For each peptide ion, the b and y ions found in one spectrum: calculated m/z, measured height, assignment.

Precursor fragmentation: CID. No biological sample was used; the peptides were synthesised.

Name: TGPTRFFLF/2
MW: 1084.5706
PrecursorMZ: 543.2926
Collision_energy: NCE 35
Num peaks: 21
159.0764 1 b2
166.0863 14 y1
256.1292 1 b3
279.1703 27 y2
357.1768 1 b4
365.2078 1 y5(2+)
404.2110 8 b7(2+)
415.7316 1 y6(2+)
426.2387 3 y3
460.7531 84 b8(2+)
464.2580 100 y7(2+)
492.7687 7 y8(2+)
513.2780 17 b5
573.3071 5 y4
660.3464 9 b6
729.4083 3 y5
807.4148 44 b7
830.4559 2 y6
920.4988 55 b8
927.5087 6 y7
984.5302 1 y8

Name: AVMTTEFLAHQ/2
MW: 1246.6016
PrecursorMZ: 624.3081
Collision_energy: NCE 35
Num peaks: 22
284.1353 22 y2
302.1533 7 b3
355.1725 27 y3
403.2010 10 b4
423.2112 1 y7(2+)
468.2565 39 y4
473.7351 1 y8(2+)
504.2487 8 b5
539.2553 60 y9(2+)
551.2735 39 b10(2+)
588.7896 6 y10(2+)
615.3250 100 y5
633.2913 5 b6
744.3675 38 y6
780.3597 23 b7
845.4152 27 y7
893.4437 29 b8
946.4629 44 y8
964.4808 38 b9
1077.5034 35 y9
1101.5398 34 b10
1176.5718 1 y10

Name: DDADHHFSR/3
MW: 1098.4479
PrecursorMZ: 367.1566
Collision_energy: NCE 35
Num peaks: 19
175.1190 4 y1
205.1133 2 y3(2+)
231.0612 20 b2
262.1510 4 y2
273.6428 7 y4(2+)
277.5957 5 b5(2+)
302.0983 2 b3
342.1722 31 y5(2+)
399.6857 17 y6(2+)
409.2194 7 y3
417.1252 6 b4
419.6594 4 b7(2+)
435.2043 100 y7(2+)
463.1754 4 b8(2+)
492.7177 35 y8(2+)
546.2783 5 y4
554.1841 1 b5
683.3372 1 y5
691.2430 1 b6

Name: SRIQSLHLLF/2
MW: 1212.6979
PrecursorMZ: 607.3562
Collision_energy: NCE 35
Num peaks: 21
244.1404 1 b2
279.1703 5 y2
343.2032 1 b6(2+)
357.2245 1 b3
365.2183 1 y6(2+)
392.2544 7 y3
411.7327 38 b7(2+)
429.2476 5 y7(2+)
468.2747 78 b8(2+)
485.2831 3 b4
524.8167 100 b9(2+)
529.3133 3 y4
572.3151 2 b5
642.3973 1 y5
685.3992 7 b6
729.4294 2 y6
822.4581 11 b7
857.4880 1 y7
935.5421 6 b8
970.5720 1 y8
1048.6262 6 b9

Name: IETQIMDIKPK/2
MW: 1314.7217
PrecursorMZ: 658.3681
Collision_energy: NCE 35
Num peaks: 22
243.1339 15 b2
244.1656 23 y2
344.1816 6 b3
366.2097 2 y6(2+)
372.2605 20 y3
472.2402 16 b4
485.3446 60 y4
537.3048 100 y9(2+)
585.3154 25 b10(2+)
585.3243 25 b5
600.3715 27 y5
601.8261 26 y10(2+)
716.3647 6 b6
731.4120 63 y6
831.3917 29 b7
844.4961 39 y7
944.4758 25 b8
972.5547 17 y8
1072.5707 11 b9
1073.6023 46 y9
1169.6234 3 b10
1202.6449 2 y10

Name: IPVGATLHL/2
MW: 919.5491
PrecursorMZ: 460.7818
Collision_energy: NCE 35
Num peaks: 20
132.1019 1 y1
211.1441 5 b2
242.1499 1 y4(2+)
269.1608 2 y2
306.1792 1 y6(2+)
310.2125 3 b3
355.7134 3 y7(2+)
367.2340 1 b4
382.2449 1 y3
395.2345 47 b8(2+)
404.2398 100 y8(2+)
438.2711 13 b5
483.2926 4 y4
539.3188 1 b6
554.3297 2 y5
611.3511 17 y6
652.4028 3 b7
710.4196 16 y7
789.4617 2 b8
807.4723 6 y8

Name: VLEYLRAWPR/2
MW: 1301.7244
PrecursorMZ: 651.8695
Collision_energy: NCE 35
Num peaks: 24
213.1598 8 b2
272.1717 15 y2
342.2024 7 b3
343.1983 3 y5(2+)
399.7403 4 y6(2+)
423.2476 1 b7(2+)
458.2510 15 y3
481.2720 100 y7(2+)
505.2657 4 b4
516.2873 1 b8(2+)
529.2881 37 y4
545.7933 12 y8(2+)
564.8137 1 b9(2+)
602.3353 13 y9(2+)
618.3497 2 b5
685.3893 3 y5
774.4509 16 b6
798.4733 3 y6
845.4880 11 b7
961.5366 3 y7
1031.5673 46 b8
1090.5792 3 y8
1128.6200 12 b9
1203.6633 1 y9

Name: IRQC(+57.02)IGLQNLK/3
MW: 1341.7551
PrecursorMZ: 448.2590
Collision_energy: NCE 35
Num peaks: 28
147.1128 1 y1
187.6235 1 y3(2+)
251.6528 2 y4(2+)
260.1969 3 y2
270.1924 4 b2
279.6445 12 b4(2+)
308.1949 4 y5(2+)
336.1865 66 b5(2+)
336.7056 66 y6(2+)
364.6972 11 b6(2+)
374.2398 3 y3
393.2476 3 y7(2+)
398.2510 5 b3
421.2393 21 b7(2+)
473.2629 1 y8(2+)
485.2686 4 b8(2+)
537.2922 4 y9(2+)
542.2900 4 b9(2+)
558.2817 39 b4
598.8320 7 b10(2+)
615.3428 18 y10(2+)
615.3824 18 y5
671.3657 10 b5
672.4039 100 y6
728.3872 5 b6
785.4880 2 y7
841.4713 1 b7
945.5186 1 y8

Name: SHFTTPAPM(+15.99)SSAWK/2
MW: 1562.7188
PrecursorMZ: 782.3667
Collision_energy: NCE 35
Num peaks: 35
225.0982 7 b2
333.1921 1 y2
371.6796 1 b7(2+)
372.1666 23 b3
404.2292 1 y3
411.6944 1 y7(2+)
420.2060 1 b8(2+)
447.2129 1 y8(2+)
473.2143 8 b4
491.2613 1 y4
495.7393 1 y9(2+)
537.2397 2 b10(2+)
546.2631 3 y10(2+)
574.2620 22 b5
578.2933 2 y5
580.7557 1 b11(2+)
596.7870 1 y11(2+)
616.2742 1 b12(2+)
670.3212 2 y12(2+)
671.3148 1 b6
709.3139 1 b13(2+)
725.3287 1 y6
742.3519 8 b7
822.3815 13 y7
839.4046 1 b8
893.4186 3 y8
986.4400 1 b9
990.4713 100 y9
1073.4720 1 b10
1091.5190 19 y10
1160.5040 1 b11
1192.5667 28 y11
1231.5413 3 b12
1339.6351 29 y12
1417.6205 2 b13

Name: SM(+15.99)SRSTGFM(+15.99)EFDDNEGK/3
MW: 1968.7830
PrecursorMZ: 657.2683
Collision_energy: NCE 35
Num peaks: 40
204.1343 6 y2
224.1135 1 y4(2+)
235.0747 5 b2
239.6076 2 b4(2+)
283.1236 2 b5(2+)
322.1067 3 b3
333.1768 3 y3
339.1405 2 y6(2+)
362.1581 2 b7(2+)
412.6747 18 y7(2+)
435.6924 12 b8(2+)
447.2198 11 y4
477.1960 22 y8(2+)
478.2079 14 b4
509.2101 46 b9(2+)
550.7137 70 y9(2+)
562.2467 40 y5
565.2399 21 b5
573.7313 100 b10(2+)
666.2875 18 b6
677.2737 70 y6
703.2825 8 y12(2+)
704.7791 20 b12(2+)
723.3090 24 b7
746.7985 11 y13(2+)
762.2925 24 b13(2+)
819.3140 17 b14(2+)
824.3421 83 y7
870.3774 54 b8
883.8353 33 b15(2+)
912.3460 16 b16(2+)
941.8828 3 y16(2+)
953.3847 77 y8
1017.4128 11 b9
1100.4200 12 y9
1146.4554 4 b10
1247.4885 1 y10
1293.5238 1 b11
1304.5100 1 y11
1408.5508 1 b12

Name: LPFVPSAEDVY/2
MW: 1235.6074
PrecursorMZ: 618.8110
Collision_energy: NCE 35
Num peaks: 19
182.0812 16 y1
211.1441 1 b2
281.1496 2 y2
358.2125 3 b3
396.1765 2 y3
457.2809 28 b4
525.2191 3 y4
554.3337 2 b5
596.2562 60 y5
641.3657 2 b6
683.2883 1 y6
712.4028 5 b7
780.3410 28 y7
841.4454 6 b8
879.4094 1 y8
956.4724 30 b9
1026.4779 1 y9
1055.5408 100 b10
1123.5306 1 y10

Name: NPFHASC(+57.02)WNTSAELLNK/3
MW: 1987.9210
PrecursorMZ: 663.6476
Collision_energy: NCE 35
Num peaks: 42
187.6235 1 y3(2+)
212.1030 1 b2
244.1656 2 y4(2+)
248.6188 1 b4(2+)
261.1557 6 y2
284.1373 1 b5(2+)
327.6534 1 b6(2+)
344.2054 1 y6(2+)
359.1714 2 b3
374.2398 4 y3
407.6687 3 b7(2+)
438.2453 3 y8(2+)
487.3239 9 y4
495.2667 3 y9(2+)
496.2303 2 b4
500.7083 8 b8(2+)
557.7298 22 b9(2+)
567.2674 2 b5
588.3064 7 y10(2+)
608.2537 18 b10(2+)
616.3665 16 y5
651.7697 100 b11(2+)
654.2994 18 b6
687.2882 21 b12(2+)
687.4036 21 y6
711.8377 1 y12(2+)
747.3563 1 y13(2+)
751.8095 6 b13(2+)
774.4356 27 y7
808.3516 6 b14(2+)
814.3301 8 b7
815.8857 3 y14(2+)
864.8936 10 b15(2+)
875.4833 18 y8
889.4200 3 y15(2+)
989.5262 6 y9
1000.4094 6 b8
1114.4523 7 b9
1175.6055 1 y10
1215.5000 1 b10
1335.6361 1 y11
1373.5691 1 b12

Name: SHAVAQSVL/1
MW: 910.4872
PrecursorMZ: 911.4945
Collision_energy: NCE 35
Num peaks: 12
296.1353 5 b3
318.2024 1 y3
395.2037 9 b4
446.2609 1 y4
466.2408 12 b5
517.2980 2 y5
594.2994 25 b6
616.3665 1 y6
681.3315 24 b7
687.4036 3 y7
780.3999 100 b8
824.4625 1 y8

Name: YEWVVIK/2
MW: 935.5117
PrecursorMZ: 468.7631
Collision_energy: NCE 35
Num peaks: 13
147.1128 2 y1
260.1969 4 y2
293.1132 45 b2
322.7101 1 y5(2+)
359.2653 5 y3
387.2314 1 y6(2+)
458.3337 7 y4
479.1925 2 b3
578.2609 3 b4
644.4130 100 y5
677.3293 4 b5
773.4556 9 y6
790.4134 4 b6